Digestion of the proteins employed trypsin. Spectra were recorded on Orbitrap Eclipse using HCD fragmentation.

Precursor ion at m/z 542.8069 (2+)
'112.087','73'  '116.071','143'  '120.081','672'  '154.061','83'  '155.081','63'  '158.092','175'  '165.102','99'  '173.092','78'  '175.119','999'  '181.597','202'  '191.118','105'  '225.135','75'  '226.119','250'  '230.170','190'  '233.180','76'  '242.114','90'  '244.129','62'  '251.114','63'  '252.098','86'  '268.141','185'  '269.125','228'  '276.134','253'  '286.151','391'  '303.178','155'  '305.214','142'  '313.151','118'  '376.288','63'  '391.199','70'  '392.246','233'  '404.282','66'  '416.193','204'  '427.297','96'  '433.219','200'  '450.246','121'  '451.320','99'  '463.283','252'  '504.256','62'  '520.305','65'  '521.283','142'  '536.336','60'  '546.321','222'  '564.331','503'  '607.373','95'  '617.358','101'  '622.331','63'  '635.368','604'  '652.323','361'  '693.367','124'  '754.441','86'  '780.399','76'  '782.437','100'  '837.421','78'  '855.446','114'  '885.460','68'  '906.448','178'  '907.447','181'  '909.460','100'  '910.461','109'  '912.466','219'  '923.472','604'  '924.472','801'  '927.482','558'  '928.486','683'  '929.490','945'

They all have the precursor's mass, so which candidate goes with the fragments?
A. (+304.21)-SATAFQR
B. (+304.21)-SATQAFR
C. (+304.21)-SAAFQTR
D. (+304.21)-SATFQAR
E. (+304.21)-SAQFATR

(+304.21)-SATAFQR (A).

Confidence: 99%
Fragment annotation:
| m/z | ion |
|---|---|
| 175.119 | y1 |
| 120.081 | F immonium |
| 635.368 | b4 |
| 564.331 | b3 |
| 286.151 | y2-NH3 |
| 463.283 | b2 |
| 226.119 | internal ATA-H2O |
| 392.246 | b1 |
| 546.321 | b3-H2O |
| 433.219 | y3-NH3 |
| 158.092 | y1-NH3 |
| 303.178 | y2 |
| 521.283 | y4 |
| 305.214 | cleaved tag |
| 693.367 | y6 |
| 450.246 | y3 |
| 617.358 | b4-H2O |
| 782.437 | b5 |
| 607.373 | a4 |
| 754.441 | a5 |
| 112.087 | R-NH3 immonium |
| 391.199 | internal ATAF |
| 622.331 | y5 |
| 244.129 | internal ATA |
| 504.256 | y4-NH3 |
| 536.336 | a3 |